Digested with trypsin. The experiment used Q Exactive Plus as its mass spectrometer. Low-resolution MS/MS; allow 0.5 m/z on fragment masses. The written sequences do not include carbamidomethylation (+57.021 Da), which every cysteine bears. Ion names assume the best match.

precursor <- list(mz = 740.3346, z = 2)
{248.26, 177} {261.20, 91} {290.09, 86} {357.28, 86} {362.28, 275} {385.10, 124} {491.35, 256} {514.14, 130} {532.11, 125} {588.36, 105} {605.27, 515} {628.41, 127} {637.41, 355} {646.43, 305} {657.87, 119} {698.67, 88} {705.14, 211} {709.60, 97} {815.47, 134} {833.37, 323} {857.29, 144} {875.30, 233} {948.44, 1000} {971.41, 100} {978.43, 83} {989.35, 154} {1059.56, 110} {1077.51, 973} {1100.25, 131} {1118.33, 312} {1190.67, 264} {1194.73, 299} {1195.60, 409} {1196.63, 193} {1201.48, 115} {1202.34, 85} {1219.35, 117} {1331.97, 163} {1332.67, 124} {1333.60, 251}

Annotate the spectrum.
948.44 is y(8), 1077.51 is y(9), 605.27 is y(5), 637.41 is y(11)-H2O(2+), 833.37 is y(7), 1118.33 is b(10), 646.43 is y(11)(2+), 362.28 is y(3), 1190.67 is y(10), 491.35 is y(4), 1333.60 is b(12), 875.30 is b(8), 989.35 is b(9), 857.29 is b(8)-H2O, 815.47 is y(7)-H2O, 514.14 is b(5)-H2O, 532.11 is b(5), 385.10 is b(4)-H2O, 1219.35 is b(11), 1201.48 is b(11)-H2O, 588.36 is y(5)-NH3, 971.41 is b(9)-H2O, 261.20 is y(2), 290.09 is b(3), 1202.34 is b(11)-H2O M+1

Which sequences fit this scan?
GMTLEDDLNETNK (confident, 99%)

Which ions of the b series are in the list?
b3, b5, b8, b9, b10, b11 and b12.

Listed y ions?
y2, y3, y4, y5, y7, y8, y9, y10 and y11.